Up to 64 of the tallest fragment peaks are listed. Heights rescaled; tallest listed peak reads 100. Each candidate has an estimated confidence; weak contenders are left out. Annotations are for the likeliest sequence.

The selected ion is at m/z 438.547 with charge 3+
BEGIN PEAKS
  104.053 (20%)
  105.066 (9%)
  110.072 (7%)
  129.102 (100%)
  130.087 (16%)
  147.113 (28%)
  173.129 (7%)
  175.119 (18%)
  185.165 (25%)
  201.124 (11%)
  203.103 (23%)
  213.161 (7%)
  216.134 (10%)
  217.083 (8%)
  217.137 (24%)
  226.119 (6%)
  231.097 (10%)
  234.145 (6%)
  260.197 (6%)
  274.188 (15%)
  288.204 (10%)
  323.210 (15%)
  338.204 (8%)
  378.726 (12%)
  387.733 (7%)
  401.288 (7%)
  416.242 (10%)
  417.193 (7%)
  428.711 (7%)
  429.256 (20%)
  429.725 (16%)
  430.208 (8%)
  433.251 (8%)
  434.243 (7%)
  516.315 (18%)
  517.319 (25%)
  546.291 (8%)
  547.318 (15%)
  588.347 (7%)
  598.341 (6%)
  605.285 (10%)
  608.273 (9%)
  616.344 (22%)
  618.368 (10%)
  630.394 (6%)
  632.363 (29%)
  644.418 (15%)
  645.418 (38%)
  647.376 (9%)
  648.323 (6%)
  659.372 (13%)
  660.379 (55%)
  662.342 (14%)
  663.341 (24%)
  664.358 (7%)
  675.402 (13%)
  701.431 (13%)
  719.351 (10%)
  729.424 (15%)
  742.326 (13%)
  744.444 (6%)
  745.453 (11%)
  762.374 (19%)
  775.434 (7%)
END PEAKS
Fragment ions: y1 at 147.113, y6 at 719.351, y7++ at 428.711, y1-H2O at 129.102, y1-NH3 at 130.087, y3-NH3 at 430.208, y10-NH3++ at 605.285, immonium H at 110.072
Putative peptide: SQEIHSGQWNK
Probability correct: 90%
Elemental formula: C56H84N18O19 | Intensity explained: 20% | Backbone bonds with an ion: 3 of 10 | Protein match: D-3-phosphoglycerate dehydrogenase (Celly_0320, F0RHP6) | Observed mass: 1312.619 Da

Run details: Organisms in this study: Cellulophaga lytica and Pseudosulfitobacter pseudonitzschiae. Experimental condition: material: cells from agar colonies; medium: RMAR agar (1.2% agar). Digestion: trypsin. Measured on Orbitrap Exploris 480 (HCD).